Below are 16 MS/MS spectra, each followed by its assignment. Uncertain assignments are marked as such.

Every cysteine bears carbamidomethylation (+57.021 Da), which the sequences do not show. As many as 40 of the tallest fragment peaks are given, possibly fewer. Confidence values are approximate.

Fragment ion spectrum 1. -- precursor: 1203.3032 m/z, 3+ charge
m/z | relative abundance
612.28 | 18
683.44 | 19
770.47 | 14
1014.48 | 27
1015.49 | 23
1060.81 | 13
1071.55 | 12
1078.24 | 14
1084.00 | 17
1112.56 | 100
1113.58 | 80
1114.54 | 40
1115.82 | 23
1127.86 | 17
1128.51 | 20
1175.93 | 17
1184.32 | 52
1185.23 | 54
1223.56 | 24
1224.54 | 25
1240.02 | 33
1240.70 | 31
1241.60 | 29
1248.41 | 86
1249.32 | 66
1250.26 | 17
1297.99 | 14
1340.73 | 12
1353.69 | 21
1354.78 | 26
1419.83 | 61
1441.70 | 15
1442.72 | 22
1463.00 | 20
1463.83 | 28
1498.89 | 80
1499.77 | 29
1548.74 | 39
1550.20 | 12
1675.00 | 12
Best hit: no confident match

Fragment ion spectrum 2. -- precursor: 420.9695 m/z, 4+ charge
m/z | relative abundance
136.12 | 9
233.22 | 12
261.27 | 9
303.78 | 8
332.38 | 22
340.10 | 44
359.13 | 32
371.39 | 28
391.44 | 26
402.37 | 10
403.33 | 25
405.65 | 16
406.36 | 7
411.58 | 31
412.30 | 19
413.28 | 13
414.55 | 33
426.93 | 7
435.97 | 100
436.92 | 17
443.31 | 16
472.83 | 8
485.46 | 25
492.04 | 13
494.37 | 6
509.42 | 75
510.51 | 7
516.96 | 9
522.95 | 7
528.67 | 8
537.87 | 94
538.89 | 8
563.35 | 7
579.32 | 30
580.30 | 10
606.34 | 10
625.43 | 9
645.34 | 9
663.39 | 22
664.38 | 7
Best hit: not identified

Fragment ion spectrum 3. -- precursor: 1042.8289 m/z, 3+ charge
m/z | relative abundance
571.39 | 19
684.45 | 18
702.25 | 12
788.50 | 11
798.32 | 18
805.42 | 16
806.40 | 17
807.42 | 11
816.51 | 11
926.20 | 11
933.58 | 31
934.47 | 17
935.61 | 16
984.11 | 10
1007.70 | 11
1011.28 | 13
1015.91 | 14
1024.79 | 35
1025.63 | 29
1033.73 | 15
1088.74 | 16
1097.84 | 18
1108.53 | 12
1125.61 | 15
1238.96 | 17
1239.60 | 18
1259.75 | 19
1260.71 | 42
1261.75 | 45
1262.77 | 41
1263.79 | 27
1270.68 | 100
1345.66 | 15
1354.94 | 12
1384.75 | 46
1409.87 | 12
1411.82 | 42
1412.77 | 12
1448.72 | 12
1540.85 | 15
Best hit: unknown

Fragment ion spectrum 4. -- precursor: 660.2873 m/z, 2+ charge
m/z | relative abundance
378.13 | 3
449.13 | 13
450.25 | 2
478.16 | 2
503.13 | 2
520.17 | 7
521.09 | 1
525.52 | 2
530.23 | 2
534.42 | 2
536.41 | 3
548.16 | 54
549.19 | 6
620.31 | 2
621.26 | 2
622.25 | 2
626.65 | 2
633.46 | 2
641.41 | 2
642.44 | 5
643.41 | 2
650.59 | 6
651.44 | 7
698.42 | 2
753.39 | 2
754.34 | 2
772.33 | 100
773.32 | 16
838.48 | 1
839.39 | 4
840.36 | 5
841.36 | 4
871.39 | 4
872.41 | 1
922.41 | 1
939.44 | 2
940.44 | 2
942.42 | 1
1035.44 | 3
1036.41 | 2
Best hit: unknown

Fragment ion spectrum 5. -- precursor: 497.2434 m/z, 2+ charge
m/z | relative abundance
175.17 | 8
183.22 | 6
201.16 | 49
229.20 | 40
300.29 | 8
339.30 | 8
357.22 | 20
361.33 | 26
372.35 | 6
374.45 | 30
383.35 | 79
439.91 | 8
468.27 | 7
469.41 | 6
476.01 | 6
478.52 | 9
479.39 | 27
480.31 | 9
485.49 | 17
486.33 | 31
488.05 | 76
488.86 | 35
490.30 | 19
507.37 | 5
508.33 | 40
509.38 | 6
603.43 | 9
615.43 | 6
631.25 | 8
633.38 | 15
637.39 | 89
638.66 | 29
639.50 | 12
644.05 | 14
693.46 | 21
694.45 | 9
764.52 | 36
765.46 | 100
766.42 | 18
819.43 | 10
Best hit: DLQEFWR (0.95)
Mods: none
Precursor mass error: +0.7 ppm
Matched intensity: 72%
Bonds covered: 6 of 6
Residues whose order the peaks leave open: none
Explained peaks:
175.17 y1
201.16 a2
229.20 b2
339.30 b3-H2O
357.22 b3
361.33 y2
374.45 y5-H2O++
383.35 y5++
439.91 y6++
468.27 b4-H2O
486.33 b4
488.05 precursor-H2O++
490.30 y3-H2O
508.33 y3
509.38 y3 iso1
615.43 b5-H2O
633.38 b5
637.39 y4
765.46 y5
766.42 y5 iso1
819.43 b6

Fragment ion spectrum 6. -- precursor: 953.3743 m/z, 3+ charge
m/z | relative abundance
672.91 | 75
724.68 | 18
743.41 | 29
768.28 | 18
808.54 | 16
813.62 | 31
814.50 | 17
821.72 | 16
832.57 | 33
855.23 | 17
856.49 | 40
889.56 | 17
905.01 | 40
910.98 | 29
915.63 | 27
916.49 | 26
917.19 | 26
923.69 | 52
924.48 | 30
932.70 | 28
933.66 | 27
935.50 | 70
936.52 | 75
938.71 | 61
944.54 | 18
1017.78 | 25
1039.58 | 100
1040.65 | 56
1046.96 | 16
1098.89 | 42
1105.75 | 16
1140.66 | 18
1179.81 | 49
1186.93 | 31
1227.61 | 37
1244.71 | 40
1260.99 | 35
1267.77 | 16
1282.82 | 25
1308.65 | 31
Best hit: none found

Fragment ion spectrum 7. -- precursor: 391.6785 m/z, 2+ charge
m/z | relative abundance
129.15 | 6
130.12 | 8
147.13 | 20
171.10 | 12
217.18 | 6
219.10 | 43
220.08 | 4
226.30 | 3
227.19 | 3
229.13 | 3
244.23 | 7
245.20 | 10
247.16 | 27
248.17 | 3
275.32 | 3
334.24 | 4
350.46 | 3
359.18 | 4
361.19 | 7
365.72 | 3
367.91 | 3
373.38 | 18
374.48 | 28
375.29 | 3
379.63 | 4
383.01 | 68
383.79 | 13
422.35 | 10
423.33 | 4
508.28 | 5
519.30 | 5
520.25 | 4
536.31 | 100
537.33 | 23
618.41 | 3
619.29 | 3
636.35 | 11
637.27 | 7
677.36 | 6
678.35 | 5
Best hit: unknown

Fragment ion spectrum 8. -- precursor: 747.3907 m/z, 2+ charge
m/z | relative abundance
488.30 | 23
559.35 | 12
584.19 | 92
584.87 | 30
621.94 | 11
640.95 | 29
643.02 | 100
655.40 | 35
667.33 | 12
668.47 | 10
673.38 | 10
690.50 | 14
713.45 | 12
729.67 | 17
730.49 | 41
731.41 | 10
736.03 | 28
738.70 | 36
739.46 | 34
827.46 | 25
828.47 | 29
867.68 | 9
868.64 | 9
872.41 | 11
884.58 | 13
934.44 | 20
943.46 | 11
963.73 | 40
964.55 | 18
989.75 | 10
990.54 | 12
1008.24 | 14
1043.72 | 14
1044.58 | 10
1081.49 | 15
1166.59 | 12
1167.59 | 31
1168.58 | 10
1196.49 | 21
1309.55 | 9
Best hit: no confident match

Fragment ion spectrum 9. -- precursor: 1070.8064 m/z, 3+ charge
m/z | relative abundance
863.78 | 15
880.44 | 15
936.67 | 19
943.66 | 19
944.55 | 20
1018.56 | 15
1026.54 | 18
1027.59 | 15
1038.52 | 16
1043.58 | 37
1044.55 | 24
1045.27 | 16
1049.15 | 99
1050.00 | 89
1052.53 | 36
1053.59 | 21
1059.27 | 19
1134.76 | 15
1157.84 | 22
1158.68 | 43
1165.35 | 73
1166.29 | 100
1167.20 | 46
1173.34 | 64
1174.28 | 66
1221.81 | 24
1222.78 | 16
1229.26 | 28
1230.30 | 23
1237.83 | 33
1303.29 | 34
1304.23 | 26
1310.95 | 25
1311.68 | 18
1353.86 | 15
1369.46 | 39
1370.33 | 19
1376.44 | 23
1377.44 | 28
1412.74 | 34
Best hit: no reliable match

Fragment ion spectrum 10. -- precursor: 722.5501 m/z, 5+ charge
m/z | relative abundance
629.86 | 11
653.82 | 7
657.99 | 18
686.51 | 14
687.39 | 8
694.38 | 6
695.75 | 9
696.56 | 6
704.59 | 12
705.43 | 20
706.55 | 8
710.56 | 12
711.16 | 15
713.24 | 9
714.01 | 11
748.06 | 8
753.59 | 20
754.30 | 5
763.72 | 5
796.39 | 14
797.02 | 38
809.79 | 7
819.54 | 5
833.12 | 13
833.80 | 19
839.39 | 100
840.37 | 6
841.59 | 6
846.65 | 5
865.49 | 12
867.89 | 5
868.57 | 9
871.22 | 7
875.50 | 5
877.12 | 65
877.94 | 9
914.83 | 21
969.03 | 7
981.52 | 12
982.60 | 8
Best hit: INQMAFYILQEQETAMAAEKDNTMYTEIRR (0.75)
Explained peaks:
705.43 b6
706.55 b6 iso1
714.01 y11++
819.54 y6-H2O
839.39 y21+++
868.57 b7
877.12 y22+++
914.83 y23+++ or y15++
981.52 b8
982.60 b8 iso1

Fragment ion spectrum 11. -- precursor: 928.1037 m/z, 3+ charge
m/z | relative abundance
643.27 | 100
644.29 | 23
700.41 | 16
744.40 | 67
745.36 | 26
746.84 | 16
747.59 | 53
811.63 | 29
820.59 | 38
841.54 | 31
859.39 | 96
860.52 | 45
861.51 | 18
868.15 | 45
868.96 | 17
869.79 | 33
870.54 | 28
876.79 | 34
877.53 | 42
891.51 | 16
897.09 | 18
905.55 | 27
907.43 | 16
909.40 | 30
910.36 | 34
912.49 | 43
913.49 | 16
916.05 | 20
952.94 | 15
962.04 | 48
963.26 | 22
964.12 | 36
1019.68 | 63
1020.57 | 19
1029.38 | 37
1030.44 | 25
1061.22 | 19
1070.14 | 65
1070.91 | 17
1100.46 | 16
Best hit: no confident match

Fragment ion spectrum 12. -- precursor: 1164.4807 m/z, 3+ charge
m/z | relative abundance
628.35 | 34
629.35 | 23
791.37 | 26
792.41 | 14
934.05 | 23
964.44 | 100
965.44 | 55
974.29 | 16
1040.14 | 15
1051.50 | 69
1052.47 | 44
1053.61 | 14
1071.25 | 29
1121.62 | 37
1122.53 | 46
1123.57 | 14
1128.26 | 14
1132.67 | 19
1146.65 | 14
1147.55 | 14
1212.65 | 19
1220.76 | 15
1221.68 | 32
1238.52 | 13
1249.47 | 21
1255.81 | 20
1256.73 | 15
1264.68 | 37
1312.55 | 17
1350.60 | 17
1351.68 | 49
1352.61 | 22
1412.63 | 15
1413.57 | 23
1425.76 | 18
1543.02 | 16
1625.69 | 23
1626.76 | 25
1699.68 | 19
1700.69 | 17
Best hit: no reliable match

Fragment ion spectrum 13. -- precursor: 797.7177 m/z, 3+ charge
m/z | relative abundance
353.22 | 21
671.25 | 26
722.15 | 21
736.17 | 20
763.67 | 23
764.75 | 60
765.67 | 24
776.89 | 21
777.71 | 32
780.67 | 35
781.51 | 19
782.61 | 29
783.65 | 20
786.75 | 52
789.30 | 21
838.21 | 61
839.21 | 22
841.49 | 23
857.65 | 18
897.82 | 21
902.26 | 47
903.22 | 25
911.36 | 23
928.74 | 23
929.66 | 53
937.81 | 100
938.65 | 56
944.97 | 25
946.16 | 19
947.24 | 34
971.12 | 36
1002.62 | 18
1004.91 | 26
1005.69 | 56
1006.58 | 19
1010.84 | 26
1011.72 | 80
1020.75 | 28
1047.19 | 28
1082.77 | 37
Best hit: unassigned

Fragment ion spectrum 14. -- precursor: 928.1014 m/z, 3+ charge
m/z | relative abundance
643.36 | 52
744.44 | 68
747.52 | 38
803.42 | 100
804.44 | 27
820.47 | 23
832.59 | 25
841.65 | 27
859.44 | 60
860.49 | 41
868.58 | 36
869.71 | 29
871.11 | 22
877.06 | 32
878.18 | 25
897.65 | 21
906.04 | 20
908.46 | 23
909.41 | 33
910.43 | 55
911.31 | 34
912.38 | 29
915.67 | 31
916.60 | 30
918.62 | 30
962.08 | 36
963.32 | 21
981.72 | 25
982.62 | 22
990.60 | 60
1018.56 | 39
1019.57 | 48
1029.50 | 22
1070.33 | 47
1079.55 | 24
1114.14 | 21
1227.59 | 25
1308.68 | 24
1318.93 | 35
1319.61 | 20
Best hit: not identified

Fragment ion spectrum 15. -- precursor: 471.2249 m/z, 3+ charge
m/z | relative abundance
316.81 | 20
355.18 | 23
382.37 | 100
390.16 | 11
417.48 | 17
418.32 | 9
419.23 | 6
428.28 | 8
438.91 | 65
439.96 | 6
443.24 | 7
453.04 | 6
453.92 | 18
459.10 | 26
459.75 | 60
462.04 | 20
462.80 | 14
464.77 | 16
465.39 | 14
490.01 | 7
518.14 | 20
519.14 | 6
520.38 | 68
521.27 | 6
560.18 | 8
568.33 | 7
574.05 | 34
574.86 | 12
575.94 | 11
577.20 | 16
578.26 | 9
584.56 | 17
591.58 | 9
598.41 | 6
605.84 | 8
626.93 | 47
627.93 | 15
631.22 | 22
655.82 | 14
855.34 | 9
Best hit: EDQYIMSVDRR (0.95)
Mods: none
Precursor mass error: -2.3 ppm
Matched intensity: 43%
Bonds covered: 5 of 10
Residues whose order the peaks leave open: E1-D2, S7-R11
Explained peaks:
316.81 y5++
355.18 b3-H2O
382.37 y6++
390.16 y9+++
428.28 y3-H2O or y10+++
438.91 y7++
465.39 precursor-H2O+++
518.14 b4-H2O
520.38 y8++
584.56 y9++

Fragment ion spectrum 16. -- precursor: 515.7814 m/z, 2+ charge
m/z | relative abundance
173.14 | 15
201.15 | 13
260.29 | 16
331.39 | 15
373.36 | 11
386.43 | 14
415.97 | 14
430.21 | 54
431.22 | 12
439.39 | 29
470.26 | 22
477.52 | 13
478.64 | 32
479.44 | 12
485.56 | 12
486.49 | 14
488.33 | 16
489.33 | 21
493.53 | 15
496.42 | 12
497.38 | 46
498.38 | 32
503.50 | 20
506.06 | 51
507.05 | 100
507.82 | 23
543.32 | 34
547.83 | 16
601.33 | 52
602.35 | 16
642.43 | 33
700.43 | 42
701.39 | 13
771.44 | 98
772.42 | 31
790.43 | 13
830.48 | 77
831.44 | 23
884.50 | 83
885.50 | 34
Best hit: RDEAEVALK (0.40)
Explained peaks:
260.29 y2
331.39 y3
373.36 a3
386.43 b7++
430.21 y4
431.22 y4 iso1
507.05 precursor-H2O++
601.33 b5
602.35 b5 iso1
700.43 b6
701.39 b6 iso1
771.44 b7
772.42 b7 iso1
884.50 b8
885.50 b8 iso1

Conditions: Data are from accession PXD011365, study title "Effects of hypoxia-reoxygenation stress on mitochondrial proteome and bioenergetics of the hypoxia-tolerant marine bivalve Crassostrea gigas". Species of origin: Magallana gigas. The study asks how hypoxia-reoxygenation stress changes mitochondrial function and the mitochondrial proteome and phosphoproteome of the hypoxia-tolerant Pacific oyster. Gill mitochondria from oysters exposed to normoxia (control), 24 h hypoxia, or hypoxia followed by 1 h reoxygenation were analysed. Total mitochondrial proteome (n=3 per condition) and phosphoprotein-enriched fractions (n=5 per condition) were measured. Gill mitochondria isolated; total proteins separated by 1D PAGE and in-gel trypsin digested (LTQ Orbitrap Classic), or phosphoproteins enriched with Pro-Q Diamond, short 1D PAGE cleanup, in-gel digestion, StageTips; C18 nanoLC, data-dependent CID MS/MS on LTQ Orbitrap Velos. The peptides come from proteins digested with trypsin. Fragment tolerance: 0.5 m/z.